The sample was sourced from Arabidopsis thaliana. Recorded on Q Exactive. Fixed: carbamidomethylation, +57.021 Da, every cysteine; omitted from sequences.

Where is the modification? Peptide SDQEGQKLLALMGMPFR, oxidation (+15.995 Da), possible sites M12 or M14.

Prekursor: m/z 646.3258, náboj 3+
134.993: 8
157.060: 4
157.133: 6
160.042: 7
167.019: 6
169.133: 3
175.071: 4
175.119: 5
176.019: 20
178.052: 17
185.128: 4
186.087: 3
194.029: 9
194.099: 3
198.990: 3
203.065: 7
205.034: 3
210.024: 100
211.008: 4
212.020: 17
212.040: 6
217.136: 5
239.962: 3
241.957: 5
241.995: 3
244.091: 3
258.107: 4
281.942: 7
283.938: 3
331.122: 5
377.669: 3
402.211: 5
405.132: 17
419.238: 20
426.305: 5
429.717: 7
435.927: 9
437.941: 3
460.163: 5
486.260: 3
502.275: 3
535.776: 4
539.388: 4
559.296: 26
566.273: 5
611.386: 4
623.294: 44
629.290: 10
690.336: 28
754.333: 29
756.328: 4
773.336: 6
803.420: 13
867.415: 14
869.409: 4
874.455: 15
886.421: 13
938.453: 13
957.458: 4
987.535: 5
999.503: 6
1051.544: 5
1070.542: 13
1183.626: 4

With the modification on M14 there is a fit to y4 at 566.273 and y5 at 623.294; with it on M12 there is not. The modified residue is M14: SDQEGQKLLALMGM[Oxidation]PFR.

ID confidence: 99%
Explained peaks:
175.071,a2
175.119,y1
203.065,b2
331.122,b3
377.669,y6(2+)
402.211,y3-17
419.238,y3
426.305,internal KLLA
460.163,b4
502.275,y4-64
535.776,b10(2+)
559.296,y5-64
566.273,y4
623.294,y5
690.336,y6-64
754.333,y6
773.336,b7
803.420,y7-64
867.415,y7
874.455,y8-64
886.421,b8
938.453,y8
987.535,y9-64
999.503,b9
1051.544,y9
1070.542,b10
1183.626,b11